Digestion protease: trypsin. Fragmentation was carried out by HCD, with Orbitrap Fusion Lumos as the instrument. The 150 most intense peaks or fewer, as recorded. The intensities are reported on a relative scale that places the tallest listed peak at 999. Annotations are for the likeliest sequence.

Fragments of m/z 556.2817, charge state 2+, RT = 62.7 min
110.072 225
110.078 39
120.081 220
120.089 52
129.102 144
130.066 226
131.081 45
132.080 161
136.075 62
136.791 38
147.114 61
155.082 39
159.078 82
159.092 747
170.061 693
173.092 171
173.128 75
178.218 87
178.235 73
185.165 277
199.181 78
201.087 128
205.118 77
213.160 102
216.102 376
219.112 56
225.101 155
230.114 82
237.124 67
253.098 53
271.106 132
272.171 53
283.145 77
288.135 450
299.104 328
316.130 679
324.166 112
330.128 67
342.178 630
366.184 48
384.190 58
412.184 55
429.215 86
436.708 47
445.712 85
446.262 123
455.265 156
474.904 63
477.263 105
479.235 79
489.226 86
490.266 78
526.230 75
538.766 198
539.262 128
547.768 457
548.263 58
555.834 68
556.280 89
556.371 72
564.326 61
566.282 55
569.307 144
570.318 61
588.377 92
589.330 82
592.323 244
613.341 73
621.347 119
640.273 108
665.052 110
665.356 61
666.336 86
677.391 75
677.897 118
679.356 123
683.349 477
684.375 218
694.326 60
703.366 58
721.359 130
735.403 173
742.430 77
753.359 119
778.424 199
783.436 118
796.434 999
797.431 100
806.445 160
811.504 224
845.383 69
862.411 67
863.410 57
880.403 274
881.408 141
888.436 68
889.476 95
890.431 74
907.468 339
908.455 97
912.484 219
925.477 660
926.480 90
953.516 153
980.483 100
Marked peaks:
ion	m/z
y2	205.118
y3	342.178
y4	455.265
y5	569.307
y6	683.349
y7	796.434
y8	925.477
b2	316.130
b3	429.215
y3-18	324.166
y7-18	778.424
y8-18	907.468
y8-17	908.455
b4-17	526.230
b5-17	640.273
b6-17	753.359
b7-17^2	445.712
b8-17^2	489.226
a2	288.135
parent-17^2	547.768
parent^2	556.280
internal-HS	225.101
internal-NNIH	479.235
immonium H	110.072
immonium W	159.092
y7 isotope	797.431
y8 isotope	926.480
Suggested sequence: WEINNIHSV 99%
Formula: C50H74N14O15
Theoretical neutral mass: 1110.5458 Da
Precursor error: +2.7 ppm
Intensity explained: 45%
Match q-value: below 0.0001
Looks chimeric with: AEEVATFFAK (2+), giving y1 147.114, b2 201.087, b3 330.128, y5 613.341, y6 684.375, y8 912.484